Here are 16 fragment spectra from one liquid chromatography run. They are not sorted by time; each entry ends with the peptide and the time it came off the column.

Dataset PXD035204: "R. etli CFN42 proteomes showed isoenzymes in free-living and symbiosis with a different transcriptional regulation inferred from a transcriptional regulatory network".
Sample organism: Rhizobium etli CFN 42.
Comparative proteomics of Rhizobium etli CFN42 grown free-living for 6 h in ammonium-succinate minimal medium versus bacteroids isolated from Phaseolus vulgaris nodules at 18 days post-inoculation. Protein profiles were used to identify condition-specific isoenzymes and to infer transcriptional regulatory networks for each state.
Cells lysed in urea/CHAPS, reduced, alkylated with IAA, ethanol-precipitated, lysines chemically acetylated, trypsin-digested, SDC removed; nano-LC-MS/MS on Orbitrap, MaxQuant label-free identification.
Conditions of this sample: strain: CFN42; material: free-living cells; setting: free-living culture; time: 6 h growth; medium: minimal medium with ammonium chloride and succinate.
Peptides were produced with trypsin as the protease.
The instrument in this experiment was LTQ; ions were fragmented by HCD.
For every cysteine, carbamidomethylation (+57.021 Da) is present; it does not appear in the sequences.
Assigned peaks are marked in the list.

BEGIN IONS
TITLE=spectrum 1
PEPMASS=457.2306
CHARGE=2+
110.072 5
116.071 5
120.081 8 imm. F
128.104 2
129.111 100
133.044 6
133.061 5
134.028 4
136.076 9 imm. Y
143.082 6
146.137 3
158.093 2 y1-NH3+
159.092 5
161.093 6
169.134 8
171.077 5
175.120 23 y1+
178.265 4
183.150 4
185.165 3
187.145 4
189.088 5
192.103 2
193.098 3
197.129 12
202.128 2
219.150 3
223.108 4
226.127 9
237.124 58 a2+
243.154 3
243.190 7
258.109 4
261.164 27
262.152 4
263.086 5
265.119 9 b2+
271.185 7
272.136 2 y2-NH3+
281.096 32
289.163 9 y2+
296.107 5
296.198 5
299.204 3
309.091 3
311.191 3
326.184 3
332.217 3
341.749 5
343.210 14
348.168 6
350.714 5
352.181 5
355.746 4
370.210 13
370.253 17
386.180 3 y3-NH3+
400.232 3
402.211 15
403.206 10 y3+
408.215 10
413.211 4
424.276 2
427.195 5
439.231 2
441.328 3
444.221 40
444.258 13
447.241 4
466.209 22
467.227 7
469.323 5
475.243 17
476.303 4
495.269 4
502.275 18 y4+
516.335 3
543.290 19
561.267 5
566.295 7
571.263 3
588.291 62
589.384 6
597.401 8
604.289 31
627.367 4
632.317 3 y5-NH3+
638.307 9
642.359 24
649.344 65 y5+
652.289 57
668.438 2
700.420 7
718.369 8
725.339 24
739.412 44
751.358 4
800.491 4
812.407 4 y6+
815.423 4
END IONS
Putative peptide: TYFVNNR, probability 0.99
tR = 49.4 min

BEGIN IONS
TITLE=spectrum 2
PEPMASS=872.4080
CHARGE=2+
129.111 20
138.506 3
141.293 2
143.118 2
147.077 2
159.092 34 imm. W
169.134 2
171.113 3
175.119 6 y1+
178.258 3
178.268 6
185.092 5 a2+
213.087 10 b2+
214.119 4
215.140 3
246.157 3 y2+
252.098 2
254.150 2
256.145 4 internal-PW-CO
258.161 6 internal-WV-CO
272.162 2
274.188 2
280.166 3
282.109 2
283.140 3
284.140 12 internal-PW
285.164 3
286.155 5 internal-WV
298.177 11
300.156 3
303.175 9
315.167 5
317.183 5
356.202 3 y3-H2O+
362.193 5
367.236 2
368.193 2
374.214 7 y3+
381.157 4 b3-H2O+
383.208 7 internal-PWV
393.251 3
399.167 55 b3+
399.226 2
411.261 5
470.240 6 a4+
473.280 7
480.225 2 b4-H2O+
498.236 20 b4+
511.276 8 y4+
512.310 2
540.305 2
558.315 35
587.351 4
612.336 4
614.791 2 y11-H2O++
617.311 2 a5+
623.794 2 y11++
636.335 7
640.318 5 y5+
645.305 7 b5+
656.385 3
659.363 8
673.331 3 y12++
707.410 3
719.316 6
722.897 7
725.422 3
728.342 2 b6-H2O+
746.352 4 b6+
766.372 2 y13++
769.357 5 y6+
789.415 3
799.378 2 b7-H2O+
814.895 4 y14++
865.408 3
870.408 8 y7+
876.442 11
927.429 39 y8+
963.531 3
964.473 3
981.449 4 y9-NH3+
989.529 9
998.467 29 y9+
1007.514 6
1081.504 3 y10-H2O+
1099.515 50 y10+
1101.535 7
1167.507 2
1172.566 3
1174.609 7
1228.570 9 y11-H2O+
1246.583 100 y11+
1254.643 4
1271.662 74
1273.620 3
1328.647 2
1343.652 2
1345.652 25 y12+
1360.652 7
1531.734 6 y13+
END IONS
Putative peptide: DPWVFTAGTEEHQAR, probability 0.99
tR = 100.4 min

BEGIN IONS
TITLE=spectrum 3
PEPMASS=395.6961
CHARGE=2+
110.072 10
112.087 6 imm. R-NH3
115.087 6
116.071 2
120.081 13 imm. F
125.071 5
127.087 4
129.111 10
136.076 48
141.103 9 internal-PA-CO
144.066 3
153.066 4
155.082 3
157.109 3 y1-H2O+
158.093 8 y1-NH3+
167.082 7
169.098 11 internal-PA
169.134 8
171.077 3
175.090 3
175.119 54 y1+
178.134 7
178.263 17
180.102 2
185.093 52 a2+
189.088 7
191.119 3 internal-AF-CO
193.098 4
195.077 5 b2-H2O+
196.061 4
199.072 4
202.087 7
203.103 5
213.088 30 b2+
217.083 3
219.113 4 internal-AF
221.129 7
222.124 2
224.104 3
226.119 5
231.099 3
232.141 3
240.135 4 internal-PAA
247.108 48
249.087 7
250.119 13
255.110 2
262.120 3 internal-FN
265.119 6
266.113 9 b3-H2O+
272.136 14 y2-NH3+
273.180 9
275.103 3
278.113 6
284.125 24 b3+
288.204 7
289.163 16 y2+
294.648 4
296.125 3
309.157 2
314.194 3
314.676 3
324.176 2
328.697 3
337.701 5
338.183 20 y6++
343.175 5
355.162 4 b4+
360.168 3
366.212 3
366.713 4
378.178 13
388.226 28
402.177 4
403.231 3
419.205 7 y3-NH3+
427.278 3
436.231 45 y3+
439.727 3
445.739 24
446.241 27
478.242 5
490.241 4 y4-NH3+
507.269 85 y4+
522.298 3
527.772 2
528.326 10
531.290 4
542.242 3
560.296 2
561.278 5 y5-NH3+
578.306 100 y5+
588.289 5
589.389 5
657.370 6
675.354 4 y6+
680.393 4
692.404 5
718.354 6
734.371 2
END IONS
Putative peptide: DPAAFNR, probability 0.99
tR = 40.2 min

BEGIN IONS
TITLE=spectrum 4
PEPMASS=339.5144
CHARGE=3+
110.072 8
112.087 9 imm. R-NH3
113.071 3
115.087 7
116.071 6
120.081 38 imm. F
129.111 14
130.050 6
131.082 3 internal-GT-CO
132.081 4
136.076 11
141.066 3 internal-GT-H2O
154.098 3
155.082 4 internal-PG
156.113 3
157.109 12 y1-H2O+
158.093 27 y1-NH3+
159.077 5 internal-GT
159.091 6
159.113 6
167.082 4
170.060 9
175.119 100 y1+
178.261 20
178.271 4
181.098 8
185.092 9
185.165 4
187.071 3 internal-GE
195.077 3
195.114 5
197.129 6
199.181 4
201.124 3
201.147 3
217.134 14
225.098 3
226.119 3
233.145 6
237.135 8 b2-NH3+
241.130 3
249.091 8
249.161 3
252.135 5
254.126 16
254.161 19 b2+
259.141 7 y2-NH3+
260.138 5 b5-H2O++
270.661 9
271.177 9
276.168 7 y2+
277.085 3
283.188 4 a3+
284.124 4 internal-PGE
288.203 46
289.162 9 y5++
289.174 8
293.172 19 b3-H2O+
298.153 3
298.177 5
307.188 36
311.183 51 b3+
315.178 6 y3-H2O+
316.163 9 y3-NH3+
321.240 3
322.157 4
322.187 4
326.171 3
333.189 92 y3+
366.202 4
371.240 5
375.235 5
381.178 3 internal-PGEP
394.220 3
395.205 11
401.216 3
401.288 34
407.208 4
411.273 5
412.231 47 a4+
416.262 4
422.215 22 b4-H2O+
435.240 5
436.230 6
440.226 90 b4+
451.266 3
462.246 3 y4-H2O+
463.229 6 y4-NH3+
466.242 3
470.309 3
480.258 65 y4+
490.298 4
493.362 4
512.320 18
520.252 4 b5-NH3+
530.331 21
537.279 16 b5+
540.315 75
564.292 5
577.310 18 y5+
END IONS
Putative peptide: RPGEPFGTR, probability 0.99
tR = 36.2 min

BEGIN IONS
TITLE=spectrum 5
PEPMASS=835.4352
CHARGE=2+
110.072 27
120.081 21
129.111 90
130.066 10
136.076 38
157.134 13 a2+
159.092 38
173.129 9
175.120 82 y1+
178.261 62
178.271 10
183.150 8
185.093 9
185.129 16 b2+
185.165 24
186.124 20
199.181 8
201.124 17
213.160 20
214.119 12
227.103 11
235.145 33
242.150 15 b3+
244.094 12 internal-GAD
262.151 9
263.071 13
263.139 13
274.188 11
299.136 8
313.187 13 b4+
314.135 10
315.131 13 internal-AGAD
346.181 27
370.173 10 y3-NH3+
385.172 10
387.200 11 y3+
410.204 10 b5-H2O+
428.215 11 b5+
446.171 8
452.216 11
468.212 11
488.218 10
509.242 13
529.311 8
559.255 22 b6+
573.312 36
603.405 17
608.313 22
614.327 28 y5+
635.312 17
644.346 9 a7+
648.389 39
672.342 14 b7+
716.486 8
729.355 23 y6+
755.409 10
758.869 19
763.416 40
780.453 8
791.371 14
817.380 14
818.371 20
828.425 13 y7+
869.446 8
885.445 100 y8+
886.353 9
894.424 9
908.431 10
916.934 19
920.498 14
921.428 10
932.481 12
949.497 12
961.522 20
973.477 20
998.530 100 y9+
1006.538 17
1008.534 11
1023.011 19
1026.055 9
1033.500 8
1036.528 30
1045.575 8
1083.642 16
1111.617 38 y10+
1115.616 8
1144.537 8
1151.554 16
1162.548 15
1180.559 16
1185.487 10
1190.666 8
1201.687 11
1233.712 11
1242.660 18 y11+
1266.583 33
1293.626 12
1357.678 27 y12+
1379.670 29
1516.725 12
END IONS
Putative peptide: LAGADMIIGVDINPDR, probability 0.99
tR = 156.0 min

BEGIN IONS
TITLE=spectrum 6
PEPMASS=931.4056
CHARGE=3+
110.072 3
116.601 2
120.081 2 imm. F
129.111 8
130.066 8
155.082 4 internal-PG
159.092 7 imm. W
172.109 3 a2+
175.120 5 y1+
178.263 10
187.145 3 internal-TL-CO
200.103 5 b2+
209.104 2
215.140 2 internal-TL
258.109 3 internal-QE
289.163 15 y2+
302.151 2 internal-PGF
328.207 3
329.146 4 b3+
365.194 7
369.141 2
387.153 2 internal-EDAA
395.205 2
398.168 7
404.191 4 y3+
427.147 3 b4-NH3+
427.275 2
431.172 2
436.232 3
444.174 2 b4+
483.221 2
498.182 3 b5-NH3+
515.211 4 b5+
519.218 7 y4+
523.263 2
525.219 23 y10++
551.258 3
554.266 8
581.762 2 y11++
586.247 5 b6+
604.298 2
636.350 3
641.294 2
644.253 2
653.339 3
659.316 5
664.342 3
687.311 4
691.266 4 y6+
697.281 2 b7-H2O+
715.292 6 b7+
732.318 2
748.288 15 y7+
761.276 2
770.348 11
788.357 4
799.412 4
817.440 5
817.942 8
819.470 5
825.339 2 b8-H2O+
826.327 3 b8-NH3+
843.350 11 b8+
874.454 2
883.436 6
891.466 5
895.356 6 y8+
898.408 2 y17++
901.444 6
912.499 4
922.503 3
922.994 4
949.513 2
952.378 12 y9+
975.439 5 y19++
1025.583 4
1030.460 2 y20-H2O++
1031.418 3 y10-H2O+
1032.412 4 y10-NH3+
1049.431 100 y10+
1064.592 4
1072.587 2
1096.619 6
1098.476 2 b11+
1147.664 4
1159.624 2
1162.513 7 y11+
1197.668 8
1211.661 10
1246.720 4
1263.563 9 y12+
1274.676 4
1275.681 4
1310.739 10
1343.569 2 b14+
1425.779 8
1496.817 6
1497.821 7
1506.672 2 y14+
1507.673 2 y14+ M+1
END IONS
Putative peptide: AQEDAAEQPGTTSGWTLPGFGGDDDNR, probability 0.99
tR = 151.2 min

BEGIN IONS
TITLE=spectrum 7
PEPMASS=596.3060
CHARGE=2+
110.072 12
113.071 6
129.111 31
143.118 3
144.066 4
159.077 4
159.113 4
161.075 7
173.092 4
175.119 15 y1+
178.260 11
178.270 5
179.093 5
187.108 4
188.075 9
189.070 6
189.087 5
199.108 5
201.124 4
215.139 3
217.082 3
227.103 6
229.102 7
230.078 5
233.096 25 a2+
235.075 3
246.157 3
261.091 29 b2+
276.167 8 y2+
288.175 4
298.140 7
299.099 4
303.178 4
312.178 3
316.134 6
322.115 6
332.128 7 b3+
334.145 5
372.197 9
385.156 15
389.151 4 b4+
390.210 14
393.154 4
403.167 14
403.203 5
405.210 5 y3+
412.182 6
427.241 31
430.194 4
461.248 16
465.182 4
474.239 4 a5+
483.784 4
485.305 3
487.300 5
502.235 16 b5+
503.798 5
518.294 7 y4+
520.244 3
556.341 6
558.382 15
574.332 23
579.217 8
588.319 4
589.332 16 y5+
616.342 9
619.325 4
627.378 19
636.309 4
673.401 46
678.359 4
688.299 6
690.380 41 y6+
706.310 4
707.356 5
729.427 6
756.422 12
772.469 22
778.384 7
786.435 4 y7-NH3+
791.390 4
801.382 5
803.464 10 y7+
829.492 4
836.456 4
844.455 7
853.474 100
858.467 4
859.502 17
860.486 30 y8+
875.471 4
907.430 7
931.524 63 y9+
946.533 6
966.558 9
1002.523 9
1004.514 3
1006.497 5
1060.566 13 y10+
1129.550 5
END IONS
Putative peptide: MEAGLTAIETR, probability 0.99
tR = 88.9 min

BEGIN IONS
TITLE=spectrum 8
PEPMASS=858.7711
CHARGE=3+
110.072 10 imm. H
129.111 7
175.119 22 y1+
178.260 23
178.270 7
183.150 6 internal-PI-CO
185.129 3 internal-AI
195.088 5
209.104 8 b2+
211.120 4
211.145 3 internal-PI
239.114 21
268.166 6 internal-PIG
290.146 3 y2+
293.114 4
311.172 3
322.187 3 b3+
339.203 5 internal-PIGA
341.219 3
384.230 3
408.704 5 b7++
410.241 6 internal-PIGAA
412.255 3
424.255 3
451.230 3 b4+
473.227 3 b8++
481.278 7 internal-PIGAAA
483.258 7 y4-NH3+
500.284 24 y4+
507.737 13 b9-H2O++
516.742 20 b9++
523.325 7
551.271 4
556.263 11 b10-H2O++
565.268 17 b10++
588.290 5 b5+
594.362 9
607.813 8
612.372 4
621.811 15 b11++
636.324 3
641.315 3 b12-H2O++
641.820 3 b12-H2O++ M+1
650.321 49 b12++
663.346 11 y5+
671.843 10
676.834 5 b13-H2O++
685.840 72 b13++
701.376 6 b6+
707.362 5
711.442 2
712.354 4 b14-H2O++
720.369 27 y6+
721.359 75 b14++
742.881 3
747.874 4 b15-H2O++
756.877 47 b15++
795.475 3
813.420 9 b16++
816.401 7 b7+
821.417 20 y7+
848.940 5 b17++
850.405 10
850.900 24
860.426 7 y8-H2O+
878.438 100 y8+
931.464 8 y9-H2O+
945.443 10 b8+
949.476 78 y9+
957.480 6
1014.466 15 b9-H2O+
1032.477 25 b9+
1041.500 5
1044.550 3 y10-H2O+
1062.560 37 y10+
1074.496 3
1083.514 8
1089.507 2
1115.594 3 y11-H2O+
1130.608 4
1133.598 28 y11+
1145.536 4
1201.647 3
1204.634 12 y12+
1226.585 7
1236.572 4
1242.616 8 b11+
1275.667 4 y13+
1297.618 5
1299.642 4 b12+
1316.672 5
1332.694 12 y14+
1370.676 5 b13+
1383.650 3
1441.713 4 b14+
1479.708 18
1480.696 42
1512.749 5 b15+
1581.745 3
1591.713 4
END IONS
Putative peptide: HAIEHLDESPIGAAALAGTGYPIDR, probability 0.99
tR = 127.8 min

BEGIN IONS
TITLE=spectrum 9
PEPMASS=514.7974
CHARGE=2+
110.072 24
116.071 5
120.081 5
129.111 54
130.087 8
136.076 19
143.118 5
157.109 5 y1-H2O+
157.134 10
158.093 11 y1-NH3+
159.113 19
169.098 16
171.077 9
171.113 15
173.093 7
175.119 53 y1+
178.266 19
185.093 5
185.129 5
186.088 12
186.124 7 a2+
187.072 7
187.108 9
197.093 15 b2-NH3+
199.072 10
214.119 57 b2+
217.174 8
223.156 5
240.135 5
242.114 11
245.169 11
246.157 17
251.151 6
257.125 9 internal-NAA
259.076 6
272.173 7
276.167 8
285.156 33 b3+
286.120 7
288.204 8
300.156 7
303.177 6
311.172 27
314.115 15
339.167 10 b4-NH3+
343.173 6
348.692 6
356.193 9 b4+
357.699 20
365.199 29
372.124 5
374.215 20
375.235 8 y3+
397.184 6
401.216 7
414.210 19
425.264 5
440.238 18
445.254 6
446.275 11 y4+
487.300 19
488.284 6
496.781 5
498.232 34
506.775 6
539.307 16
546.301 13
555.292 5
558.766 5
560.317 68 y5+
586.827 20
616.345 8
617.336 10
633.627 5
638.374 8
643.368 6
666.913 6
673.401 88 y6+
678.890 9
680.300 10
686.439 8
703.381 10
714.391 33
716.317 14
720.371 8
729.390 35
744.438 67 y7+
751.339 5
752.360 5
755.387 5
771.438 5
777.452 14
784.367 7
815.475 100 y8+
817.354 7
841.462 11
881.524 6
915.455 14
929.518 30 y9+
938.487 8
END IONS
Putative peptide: VNAAINATVR, probability 0.99
tR = 53.3 min

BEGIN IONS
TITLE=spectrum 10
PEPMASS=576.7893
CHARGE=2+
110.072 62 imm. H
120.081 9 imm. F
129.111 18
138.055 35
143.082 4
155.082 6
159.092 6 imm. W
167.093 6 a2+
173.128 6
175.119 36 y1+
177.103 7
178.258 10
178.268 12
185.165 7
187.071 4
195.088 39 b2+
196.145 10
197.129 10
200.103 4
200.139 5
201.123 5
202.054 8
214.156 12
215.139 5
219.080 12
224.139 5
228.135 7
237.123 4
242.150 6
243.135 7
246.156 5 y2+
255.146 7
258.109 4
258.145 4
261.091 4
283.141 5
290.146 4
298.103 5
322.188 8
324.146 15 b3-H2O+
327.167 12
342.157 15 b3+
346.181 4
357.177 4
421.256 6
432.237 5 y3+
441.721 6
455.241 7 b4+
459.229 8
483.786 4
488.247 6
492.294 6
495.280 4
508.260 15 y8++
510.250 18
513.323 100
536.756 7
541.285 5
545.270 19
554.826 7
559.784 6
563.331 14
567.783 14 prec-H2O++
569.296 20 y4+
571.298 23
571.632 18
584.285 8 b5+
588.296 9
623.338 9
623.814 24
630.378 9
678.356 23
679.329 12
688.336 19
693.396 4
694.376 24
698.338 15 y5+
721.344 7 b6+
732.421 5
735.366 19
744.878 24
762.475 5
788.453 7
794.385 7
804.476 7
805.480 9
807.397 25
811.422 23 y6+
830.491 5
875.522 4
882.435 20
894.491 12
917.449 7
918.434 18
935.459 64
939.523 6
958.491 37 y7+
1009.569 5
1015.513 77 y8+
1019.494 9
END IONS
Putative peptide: HGFLEHWAR, probability 0.99
tR = 63.0 min

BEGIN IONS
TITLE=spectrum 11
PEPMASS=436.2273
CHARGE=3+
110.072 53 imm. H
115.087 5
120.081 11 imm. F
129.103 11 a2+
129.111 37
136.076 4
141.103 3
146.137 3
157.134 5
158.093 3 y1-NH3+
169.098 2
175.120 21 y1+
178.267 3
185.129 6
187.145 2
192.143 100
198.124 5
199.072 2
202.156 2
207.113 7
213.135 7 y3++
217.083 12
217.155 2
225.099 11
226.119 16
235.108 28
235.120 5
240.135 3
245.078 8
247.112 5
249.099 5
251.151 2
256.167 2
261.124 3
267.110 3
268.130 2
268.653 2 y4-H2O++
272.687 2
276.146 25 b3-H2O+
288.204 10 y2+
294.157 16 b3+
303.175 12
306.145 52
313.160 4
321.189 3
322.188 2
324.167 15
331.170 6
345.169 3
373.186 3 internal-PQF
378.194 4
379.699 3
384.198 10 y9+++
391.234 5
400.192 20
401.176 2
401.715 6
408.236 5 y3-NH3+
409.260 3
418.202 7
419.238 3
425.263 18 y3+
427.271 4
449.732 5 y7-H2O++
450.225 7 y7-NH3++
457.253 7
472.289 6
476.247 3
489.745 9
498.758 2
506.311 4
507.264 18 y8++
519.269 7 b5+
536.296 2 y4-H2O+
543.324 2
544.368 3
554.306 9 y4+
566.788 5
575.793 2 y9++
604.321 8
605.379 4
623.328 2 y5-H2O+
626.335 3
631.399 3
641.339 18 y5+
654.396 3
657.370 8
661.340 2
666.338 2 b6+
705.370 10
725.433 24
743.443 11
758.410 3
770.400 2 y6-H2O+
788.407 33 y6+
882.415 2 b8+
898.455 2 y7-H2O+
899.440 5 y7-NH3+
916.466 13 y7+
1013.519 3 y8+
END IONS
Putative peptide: GVHPQFSEHLR, probability 0.99
tR = 45.9 min

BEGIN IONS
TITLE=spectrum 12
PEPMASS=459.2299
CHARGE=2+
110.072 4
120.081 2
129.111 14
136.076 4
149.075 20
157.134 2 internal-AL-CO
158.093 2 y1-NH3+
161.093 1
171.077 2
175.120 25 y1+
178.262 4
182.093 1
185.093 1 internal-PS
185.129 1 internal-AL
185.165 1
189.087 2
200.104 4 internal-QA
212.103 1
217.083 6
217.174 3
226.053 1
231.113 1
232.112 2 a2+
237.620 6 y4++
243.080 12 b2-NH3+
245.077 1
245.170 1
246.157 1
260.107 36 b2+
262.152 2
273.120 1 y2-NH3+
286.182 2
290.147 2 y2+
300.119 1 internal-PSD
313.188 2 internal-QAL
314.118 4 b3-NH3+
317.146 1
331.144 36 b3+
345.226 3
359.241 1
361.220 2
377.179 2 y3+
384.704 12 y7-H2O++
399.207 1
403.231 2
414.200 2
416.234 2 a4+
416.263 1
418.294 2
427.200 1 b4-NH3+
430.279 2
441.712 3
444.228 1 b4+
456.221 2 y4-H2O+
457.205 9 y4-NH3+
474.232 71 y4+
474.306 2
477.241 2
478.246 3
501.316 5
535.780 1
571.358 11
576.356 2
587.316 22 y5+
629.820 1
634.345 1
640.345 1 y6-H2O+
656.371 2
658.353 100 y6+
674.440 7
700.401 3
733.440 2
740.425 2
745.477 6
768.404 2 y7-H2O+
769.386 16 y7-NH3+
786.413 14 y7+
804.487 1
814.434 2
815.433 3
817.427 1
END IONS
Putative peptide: MQALPSDR, probability 0.99
tR = 45.5 min

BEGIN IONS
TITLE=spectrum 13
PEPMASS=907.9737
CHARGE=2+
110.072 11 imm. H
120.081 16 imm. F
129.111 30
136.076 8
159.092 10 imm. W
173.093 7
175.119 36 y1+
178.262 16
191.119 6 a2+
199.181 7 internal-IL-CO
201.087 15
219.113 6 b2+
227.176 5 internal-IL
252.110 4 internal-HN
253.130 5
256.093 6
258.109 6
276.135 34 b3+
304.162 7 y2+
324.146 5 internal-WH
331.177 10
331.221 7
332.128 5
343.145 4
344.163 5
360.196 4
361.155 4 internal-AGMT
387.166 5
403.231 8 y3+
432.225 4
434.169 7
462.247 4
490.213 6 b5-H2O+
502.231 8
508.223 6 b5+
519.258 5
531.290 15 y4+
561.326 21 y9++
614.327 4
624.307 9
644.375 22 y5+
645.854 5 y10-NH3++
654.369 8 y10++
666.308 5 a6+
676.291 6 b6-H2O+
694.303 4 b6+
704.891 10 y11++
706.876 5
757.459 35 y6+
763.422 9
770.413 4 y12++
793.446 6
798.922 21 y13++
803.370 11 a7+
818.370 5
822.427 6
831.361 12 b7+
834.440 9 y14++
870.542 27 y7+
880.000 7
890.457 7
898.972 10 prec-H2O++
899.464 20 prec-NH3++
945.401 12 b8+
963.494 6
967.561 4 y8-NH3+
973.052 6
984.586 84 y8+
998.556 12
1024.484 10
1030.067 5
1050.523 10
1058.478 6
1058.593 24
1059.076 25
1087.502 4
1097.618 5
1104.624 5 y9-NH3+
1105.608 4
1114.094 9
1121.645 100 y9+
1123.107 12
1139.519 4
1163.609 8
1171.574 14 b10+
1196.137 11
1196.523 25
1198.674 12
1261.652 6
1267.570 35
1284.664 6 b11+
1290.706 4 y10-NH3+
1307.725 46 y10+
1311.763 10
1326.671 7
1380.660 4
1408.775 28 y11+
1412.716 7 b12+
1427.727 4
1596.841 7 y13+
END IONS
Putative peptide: FAGMTWHNILLQVER, probability 0.99
tR = 152.8 min

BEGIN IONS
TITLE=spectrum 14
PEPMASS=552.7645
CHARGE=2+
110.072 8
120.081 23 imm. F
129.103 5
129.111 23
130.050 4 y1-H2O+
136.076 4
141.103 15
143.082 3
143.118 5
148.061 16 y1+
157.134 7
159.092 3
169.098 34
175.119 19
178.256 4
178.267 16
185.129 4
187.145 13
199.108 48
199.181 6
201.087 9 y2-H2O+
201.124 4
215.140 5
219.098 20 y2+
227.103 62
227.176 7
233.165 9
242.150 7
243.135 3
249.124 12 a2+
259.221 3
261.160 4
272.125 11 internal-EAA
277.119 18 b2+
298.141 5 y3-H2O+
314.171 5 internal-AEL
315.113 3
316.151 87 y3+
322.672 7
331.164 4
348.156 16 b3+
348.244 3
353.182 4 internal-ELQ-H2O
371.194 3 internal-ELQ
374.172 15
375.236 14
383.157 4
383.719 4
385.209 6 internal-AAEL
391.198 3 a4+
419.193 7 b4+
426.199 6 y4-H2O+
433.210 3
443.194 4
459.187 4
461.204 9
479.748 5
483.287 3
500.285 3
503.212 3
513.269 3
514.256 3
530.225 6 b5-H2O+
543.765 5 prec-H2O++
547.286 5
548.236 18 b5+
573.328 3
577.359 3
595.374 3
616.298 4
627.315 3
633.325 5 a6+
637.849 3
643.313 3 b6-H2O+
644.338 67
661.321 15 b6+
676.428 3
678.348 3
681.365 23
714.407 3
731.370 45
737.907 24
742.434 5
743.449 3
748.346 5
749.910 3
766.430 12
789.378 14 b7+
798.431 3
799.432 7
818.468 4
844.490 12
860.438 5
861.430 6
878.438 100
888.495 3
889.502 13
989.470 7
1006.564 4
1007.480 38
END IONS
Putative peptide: FEAAELQPAE, probability 0.99
tR = 105.8 min

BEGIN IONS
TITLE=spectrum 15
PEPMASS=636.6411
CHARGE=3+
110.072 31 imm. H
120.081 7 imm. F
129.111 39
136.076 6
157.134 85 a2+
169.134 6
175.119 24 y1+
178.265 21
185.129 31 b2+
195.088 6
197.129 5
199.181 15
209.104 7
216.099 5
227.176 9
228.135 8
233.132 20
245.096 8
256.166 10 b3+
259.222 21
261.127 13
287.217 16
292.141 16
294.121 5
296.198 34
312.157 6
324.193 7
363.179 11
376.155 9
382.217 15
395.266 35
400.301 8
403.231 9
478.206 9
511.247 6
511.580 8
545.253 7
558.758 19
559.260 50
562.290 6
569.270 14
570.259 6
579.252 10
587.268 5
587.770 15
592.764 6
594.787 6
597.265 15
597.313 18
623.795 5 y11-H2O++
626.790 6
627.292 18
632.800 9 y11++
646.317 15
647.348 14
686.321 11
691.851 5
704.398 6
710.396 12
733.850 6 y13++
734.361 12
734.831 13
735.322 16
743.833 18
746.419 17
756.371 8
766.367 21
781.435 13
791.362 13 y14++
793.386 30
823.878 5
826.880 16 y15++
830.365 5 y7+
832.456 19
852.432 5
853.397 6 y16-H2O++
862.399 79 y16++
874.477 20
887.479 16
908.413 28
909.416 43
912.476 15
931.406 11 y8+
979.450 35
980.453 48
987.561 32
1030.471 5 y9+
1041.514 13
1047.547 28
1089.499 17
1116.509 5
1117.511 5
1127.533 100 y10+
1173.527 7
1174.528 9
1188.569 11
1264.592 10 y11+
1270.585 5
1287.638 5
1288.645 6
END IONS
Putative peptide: AIAADTTHPVTFFCGGSR, probability 0.99
Probable co-eluting peptide: M(ox)LDPM(ox)VVGEEHYEVAR (3+), giving b2+ 261.127, b3+ 376.155, y9+ 1089.499, y10+ 1188.569, y11+ 1287.638
tR = 102.6 min

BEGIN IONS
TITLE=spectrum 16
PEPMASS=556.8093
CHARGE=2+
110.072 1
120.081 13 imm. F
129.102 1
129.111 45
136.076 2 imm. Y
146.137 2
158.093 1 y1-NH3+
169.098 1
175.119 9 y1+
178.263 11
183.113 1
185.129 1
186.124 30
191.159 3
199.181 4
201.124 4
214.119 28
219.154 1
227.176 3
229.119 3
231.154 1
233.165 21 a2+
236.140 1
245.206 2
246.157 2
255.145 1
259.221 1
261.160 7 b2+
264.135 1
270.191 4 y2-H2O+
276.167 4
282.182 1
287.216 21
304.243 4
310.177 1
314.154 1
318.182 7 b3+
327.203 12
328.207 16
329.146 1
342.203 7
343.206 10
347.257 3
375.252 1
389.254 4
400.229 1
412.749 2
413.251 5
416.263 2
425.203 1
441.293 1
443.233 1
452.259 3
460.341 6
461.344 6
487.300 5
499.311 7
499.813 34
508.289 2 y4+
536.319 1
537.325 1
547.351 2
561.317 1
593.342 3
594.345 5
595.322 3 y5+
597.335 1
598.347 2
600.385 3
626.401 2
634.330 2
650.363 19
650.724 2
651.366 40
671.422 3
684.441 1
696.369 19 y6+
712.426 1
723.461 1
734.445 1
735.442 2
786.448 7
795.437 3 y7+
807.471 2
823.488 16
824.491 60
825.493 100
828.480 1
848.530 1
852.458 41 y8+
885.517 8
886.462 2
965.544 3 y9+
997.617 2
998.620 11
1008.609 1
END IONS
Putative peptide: FLGVTSGYLR, probability 0.99
tR = 117.9 min